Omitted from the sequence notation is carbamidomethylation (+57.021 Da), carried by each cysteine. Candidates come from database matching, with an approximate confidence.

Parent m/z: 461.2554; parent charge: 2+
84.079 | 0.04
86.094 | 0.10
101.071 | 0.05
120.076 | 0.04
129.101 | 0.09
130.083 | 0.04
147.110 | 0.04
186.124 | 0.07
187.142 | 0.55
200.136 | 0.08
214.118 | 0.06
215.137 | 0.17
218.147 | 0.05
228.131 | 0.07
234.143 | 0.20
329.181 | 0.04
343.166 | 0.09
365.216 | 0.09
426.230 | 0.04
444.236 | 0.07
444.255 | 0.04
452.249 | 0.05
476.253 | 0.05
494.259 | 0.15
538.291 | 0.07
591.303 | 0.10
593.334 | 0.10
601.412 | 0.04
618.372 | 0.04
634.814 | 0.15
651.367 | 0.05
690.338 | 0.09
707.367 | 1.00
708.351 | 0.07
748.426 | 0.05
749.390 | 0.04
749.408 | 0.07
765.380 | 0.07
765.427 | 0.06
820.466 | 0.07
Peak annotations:
- y1, 147.11
- y2, 218.15
- y3, 365.22
- y4, 494.26
- y5, 593.33
- y6, 707.37
- y7, 820.47
- b2, 215.14
- b3, 329.18
- y1-H2O, 129.10
- y1-NH3, 130.08
- y2-H2O, 200.14
- y4-H2O, 476.25
- y6-NH3, 690.34
- a2, 187.14
- p-H2O++, 452.25
- internal NV-CO, 186.12
- internal NV, 214.12
- internal IN, 228.13
- K-NH3 immonium, 84.08
- L/I immonium, 86.09
Leading candidate: TINVEFAK (prob. 0.99)
Modified residues: none | Intensity explained: 69% | Bond coverage: 7 of 7 | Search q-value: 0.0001 | Organism: Homo sapiens | Precursor neutral mass: 920.496 Da | Order taken from the database: none

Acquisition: Organism(s): Homo sapiens. Tryptic peptides from 4 µg cell lysate, injected onto 2 m monolithic silica C18 capillary column (100 µm i.d.), 8 h gradient at 500 nL/min, TripleTOF 5600. Recorded for this sample: material: induced pluripotent stem cells; strain: 32R1-P32. Proteolysis: trypsin. Run on TripleTOF 5600.